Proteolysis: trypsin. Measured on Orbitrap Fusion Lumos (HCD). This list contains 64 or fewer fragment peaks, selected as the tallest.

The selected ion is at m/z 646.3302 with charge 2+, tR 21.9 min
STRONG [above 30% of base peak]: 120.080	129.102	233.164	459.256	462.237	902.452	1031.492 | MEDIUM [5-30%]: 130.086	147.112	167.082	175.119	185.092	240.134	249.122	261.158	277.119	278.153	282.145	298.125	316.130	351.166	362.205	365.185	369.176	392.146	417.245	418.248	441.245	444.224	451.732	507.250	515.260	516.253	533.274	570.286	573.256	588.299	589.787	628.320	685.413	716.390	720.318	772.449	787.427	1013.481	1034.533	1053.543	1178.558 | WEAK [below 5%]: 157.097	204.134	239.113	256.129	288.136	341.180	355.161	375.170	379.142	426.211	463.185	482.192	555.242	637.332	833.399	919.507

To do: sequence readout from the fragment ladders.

Neutral mass 1290.646 Da (precursor m/z 646.3302, 2+).

y ions in order from the C-terminus, measured from water plus a proton (19.018):
y1 147.112: +128.094 = K
y2 204.134: +57.022 = G
y4 362.205: +158.071 = a mass that would fit A + S, or G + T
y5 459.256: +97.051 = P
y6 588.299: +129.043 = E
y7 716.390: +128.091 = K
y8 787.427: +71.037 = A
y9 902.452: +115.025 = D
y11 1178.558: +276.106 = a mass that would fit E + F
Difference between MH+ and the last y ion: 113.10 = L/I

In the b series, reading runs from the N-terminus and begins at a proton (1.007):
b2 261.158: +260.151 = a mass that would fit F + L/I
b(n) 833.399: +572.241 = an open gap
b(n) 1031.492: +198.093 = a mass that would fit P + T
How far from the last b ion to MH+ minus water? 242.15 = a mass that would fit K + N

The complement of y 1178.558 lies 147.06 from b 261.158: F
The complement of y 902.452 lies 129.05 from b 261.158: E
The complement of y 362.205 lies 101.04 from b 1031.492: T
The complement of y 204.134 lies 57.03 from b 1031.492: G

Peptide match IFEDAKEPTGGK; calc. mass 1290.646 Da. Telling L from I takes more than these masses.

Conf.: near certain, 99%
Matched peaks:
| m/z | ion |
|---|---|
| 120.08 | Imm-F |
| 129.10 | y1-H2O |
| 130.09 | y1-NH3 |
| 147.11 | y1 |
| 204.13 | y2 |
| 233.16 | a2 |
| 249.12 | internal FE-CO |
| 256.13 | internal PTG |
| 261.16 | b2 |
| 277.12 | internal FE |
| 362.21 | y4 |
| 392.15 | internal FED |
| 441.25 | y5-H2O |
| 451.73 | y9 2+ |
| 459.26 | y5 |
| 507.25 | b9-H2O 2+ |
| 516.25 | b9 2+ |
| 570.29 | y6-H2O |
| 588.30 | y6 |
| 589.79 | y11 2+ |
| 637.33 | prec-H2O 2+ |
| 716.39 | y7 |
| 787.43 | y8 |
| 833.40 | b7 |
| 902.45 | y9 |
| 1013.48 | b9-H2O |
| 1031.49 | b9 |
| 1178.56 | y11 |